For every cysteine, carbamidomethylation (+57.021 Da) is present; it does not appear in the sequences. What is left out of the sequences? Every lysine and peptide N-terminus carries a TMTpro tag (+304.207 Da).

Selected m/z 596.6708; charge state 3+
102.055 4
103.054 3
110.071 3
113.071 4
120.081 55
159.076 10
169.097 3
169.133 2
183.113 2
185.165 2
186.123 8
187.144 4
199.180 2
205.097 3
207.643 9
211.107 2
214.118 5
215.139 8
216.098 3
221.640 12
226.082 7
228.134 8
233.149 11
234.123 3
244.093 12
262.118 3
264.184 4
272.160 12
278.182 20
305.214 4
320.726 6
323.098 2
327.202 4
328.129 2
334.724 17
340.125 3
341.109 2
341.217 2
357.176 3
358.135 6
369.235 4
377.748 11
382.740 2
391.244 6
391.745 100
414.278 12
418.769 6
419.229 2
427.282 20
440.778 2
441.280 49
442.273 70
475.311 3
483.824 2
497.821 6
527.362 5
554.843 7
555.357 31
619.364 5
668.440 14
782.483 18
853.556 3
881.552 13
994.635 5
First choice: HLLNVINENFGTL [confident]
Mods: only the fixed ones | Theoretical neutral mass: 1786.9902 Da | Precursor mass error: +0.2 ppm | Share of listed intensity explained: 85% | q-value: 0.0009 | Protein: Methionine aminopeptidase 2 (METAP2, P50579) | Residues: 401-413 | Organism: Homo sapiens
Ion assignments:
233.15 y2
442.27 b1
221.64 b1²⁺
555.36 b2
278.18 b2²⁺
668.44 b3
334.72 b3²⁺
782.48 b4
391.75 b4²⁺
881.55 b5
441.28 b5²⁺
994.64 b6
497.82 b6²⁺
554.84 b7²⁺
619.36 b8²⁺
215.14 y2-H2O
272.16 y3-H2O
419.23 y4-H2O
382.74 b4-H2O²⁺
414.28 a1
527.36 a2
853.56 a5
159.08 int GT
186.12 int NV-CO
205.10 int FG
214.12 int NV
216.10 int NE-CO
226.08 int NE-H2O
228.13 int LN
234.12 int NF-CO
244.09 int NE
262.12 int NF
327.20 int LNV
340.13 int NEN-H2O
341.22 int LLN
357.18 int INE
358.14 int NEN
102.06 immonium E
110.07 immonium H
120.08 immonium F
305.21 tag ion

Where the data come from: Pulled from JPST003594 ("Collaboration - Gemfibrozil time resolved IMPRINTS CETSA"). organism=Homo sapiens. The sample: strain: PC3; fraction: 18. Proteins were proteolysed with trypsin. Instrument: Q Exactive; fragmentation: HCD.